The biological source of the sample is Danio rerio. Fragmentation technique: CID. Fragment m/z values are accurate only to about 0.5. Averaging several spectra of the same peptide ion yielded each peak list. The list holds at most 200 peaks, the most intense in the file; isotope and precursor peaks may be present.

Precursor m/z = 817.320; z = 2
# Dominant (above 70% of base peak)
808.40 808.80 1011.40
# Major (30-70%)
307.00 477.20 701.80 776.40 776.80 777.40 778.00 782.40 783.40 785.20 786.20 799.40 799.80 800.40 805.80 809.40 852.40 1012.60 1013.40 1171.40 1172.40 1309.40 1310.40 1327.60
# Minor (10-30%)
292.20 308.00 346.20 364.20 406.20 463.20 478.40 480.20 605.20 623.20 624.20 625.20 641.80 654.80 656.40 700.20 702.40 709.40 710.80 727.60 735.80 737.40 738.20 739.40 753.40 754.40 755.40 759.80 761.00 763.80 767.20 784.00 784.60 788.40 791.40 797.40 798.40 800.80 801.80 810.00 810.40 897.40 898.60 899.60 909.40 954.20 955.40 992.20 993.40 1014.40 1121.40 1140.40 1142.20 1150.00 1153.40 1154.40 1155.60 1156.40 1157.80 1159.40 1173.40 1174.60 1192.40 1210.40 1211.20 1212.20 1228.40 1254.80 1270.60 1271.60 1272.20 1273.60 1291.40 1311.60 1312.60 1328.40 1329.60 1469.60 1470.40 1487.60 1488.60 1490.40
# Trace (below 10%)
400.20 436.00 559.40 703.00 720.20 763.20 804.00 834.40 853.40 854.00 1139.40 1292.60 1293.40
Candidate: DTM(ox)VC(cam)GGDGTM(ox)AVC(cam)K 99%
Modifications: oxidation on M3, carbamidomethylation on C5, oxidation on M11 and carbamidomethylation on C14; Cleavages seen: 11 of 14; Order taken from the database: D1-M3
Ions assigned:
m/z 307.00: y_2
m/z 346.20: b_3-H2O
m/z 364.20: b_3
m/z 406.20: y_3
m/z 463.20: b_4
m/z 477.20: y_4
m/z 478.40: y_4 isotope
m/z 605.20: b_5-H2O
m/z 623.20: b_5
m/z 624.20: y_5
m/z 625.20: y_5 isotope
m/z 737.40: b_7
m/z 782.40: y_7
m/z 808.40: precursor-H2O++
m/z 852.40: b_8
m/z 853.40: b_8 isotope
m/z 897.40: y_8
m/z 898.60: y_8 isotope
m/z 909.40: b_9
m/z 1011.40: y_10
m/z 1012.60: y_10 isotope
m/z 1139.40: b_11-H2O
m/z 1171.40: y_11
m/z 1210.40: b_12-H2O
m/z 1228.40: b_12
m/z 1270.60: y_12
m/z 1309.40: b_13-H2O
m/z 1310.40: b_13-H2O isotope
m/z 1327.60: b_13
m/z 1328.40: b_13 isotope
m/z 1469.60: b_14-H2O
m/z 1487.60: b_14
m/z 1488.60: b_14 isotope